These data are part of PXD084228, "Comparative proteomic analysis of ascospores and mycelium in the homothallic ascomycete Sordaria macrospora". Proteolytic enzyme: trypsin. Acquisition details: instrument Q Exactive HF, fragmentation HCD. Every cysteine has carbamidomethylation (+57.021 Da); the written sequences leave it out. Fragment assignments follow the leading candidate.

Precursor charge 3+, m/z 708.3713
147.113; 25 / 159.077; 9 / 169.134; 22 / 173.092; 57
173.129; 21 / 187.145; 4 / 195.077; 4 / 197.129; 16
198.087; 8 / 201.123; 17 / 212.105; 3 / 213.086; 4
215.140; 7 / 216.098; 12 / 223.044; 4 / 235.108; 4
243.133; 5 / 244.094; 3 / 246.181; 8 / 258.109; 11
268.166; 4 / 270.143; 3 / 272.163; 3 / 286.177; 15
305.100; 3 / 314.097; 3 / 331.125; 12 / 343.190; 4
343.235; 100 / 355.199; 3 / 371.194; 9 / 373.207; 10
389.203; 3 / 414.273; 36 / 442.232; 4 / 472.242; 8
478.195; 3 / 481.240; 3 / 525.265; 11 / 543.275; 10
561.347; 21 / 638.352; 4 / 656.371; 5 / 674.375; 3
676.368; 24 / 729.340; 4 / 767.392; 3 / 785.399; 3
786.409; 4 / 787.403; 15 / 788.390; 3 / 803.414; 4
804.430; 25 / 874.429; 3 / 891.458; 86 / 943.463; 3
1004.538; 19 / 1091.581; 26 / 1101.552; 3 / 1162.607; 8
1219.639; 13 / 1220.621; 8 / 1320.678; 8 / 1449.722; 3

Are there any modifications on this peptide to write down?
No reportable modification.

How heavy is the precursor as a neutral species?
Take the m/z, subtract 1.00728, multiply what remains by 3, and you get 2122.092 Da.

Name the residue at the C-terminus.
Lysine [K].

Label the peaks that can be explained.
{"147.11": "y1", "246.18": "y2", "343.24": "y3", "414.27": "y4", "561.35": "y5", "676.37": "y6", "804.43": "y7", "891.46": "y8", "1004.54": "y9", "1091.58": "y10", "1162.61": "y11", "1219.64": "y12", "1320.68": "y13", "1449.72": "y14", "173.09": "b2", "286.18": "b3", "373.21": "b4", "674.38": "b7", "803.41": "b8", "786.41": "y7-H2O", "787.40": "y7-NH3", "874.43": "y8-NH3", "268.17": "b3-H2O", "355.20": "b4-H2O", "442.23": "b5-H2O", "543.28": "b6-H2O", "656.37": "b7-H2O", "785.40": "b8-H2O", "943.46": "b10-H2O", "1101.55": "b12-H2O", "159.08": "int. TG", "169.13": "int. PV-CO", "173.13": "int. LS-CO", "187.15": "int. TL-CO", "197.13": "int. PV", "198.09": "int. SQ-H2O", "201.12": "int. LS", "215.14": "int. TL", "216.10": "int. SQ", "243.13": "int. LE", "244.09": "int. QD", "272.16": "int. ALS", "331.13": "int. SQD", "389.20": "int. LSST", "478.20": "int. SQDF"}

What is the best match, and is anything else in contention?
TALSSTLETGASLSQDFAPVK, probability 99%

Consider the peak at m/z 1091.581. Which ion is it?
m/z 1091.581 is assigned as y10, that is, the last 10 residues (SLSQDFAPVK), charge 1+.